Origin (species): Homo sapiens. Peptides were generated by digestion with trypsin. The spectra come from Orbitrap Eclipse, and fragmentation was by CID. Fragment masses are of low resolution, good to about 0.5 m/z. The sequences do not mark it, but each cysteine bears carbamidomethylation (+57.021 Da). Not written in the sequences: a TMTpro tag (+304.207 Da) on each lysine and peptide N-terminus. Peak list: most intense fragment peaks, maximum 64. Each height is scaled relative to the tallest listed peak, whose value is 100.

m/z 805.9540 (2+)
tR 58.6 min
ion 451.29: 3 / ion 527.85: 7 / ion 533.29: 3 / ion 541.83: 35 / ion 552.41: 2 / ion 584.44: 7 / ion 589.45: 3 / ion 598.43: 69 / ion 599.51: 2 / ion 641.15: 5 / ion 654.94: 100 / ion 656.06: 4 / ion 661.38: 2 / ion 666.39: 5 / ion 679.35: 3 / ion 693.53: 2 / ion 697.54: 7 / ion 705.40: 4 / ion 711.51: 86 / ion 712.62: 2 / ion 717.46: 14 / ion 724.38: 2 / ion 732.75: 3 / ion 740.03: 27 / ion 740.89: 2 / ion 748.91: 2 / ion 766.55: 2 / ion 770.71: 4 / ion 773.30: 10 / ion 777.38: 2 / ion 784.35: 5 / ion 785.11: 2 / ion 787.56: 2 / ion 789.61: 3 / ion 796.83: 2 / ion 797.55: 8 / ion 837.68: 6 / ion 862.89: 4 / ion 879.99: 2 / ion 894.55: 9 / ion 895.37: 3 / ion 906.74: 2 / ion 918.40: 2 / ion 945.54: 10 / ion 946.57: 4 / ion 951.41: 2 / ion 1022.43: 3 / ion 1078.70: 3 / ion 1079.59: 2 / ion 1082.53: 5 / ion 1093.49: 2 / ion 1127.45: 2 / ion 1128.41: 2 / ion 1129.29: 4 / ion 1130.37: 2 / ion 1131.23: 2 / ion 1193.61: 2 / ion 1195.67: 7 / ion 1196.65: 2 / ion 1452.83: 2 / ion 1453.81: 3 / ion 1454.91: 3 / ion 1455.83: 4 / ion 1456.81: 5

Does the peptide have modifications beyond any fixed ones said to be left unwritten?
Modifications to report: none.

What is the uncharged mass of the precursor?
Using (m/z − 1.00728) × 2, the mass is 1609.893 Da.

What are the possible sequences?
QVGQPMHIIIGN, near certain, 99%

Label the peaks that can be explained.
y6 (666.39), y8 (894.55), b3 (589.45), b4 (717.46), b6 (945.54), b7 (1082.53), b7^2 (541.83), b8 (1195.67), b8^2 (598.43), b9^2 (654.94), b10^2 (711.51), b11^2 (740.03), y8+i (895.37), b6+i (946.57), b8+i (1196.65)

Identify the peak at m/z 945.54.
m/z 945.54 is due to b6, that is, the first 6 residues (QVGQPM), charge 1+.